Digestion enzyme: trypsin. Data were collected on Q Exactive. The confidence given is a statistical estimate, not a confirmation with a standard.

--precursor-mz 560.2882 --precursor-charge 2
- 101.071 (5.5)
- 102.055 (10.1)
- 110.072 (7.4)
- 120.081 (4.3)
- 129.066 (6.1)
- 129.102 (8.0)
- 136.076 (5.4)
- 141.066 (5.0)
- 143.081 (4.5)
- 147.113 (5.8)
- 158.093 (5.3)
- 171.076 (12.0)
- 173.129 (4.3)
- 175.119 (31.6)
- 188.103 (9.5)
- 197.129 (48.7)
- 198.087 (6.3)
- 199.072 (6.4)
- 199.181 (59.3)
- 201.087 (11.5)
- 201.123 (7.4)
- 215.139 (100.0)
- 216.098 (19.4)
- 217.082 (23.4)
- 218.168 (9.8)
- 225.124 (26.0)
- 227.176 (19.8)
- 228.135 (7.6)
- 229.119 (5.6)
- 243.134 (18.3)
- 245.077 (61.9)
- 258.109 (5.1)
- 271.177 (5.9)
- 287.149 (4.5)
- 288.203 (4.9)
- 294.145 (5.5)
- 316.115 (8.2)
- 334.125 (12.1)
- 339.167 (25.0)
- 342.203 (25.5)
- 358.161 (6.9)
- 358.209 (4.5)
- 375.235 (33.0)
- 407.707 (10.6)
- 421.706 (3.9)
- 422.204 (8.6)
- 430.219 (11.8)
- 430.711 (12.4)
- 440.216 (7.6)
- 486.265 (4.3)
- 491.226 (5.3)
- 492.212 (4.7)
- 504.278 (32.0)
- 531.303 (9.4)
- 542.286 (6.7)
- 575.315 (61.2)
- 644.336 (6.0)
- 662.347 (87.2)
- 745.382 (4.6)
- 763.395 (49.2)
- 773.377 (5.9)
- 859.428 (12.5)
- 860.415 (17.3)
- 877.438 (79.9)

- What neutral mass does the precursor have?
  That works out to 1118.562 Da: (m/z − 1.00728) × 2.

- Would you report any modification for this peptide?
  No, nothing to report.

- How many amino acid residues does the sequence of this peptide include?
  Length: 10 residues.

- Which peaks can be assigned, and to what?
  102.06 -> a1, 158.09 -> y1-NH3, 173.13 -> internal SI-CO, 175.12 -> y1, 188.10 -> internal NT-CO, 198.09 -> internal NT-H2O, 199.07 -> internal ES-H2O, 201.09 -> internal AE, 201.12 -> internal SI, 215.14 -> a2, 216.10 -> internal NT, 217.08 -> internal ES, 225.12 -> b2-H2O, 228.14 -> internal LN, 243.13 -> b2, 271.18 -> y2-NH3, 288.20 -> y2, 339.17 -> b3-H2O, 358.21 -> y3-NH3, 375.24 -> y3, 430.22 -> y8-H2O++, 430.71 -> y8-NH3++, 440.22 -> b4-H2O, 486.27 -> y4-H2O, 504.28 -> y4, 575.32 -> y5, 644.34 -> y6-H2O, 662.35 -> y6, 745.38 -> y7-H2O, 763.40 -> y7, 859.43 -> y8-H2O, 860.42 -> y8-NH3, 877.44 -> y8

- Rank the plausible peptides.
  ELNTSAESIR - very strong, 99%

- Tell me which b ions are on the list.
  b2.

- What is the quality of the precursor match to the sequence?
  That is an error of +4.5 ppm, since the calculated m/z is 560.2857.

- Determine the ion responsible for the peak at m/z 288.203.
  What appears at m/z 288.203 is y2, namely the last 2 residues (IR), charge 1+.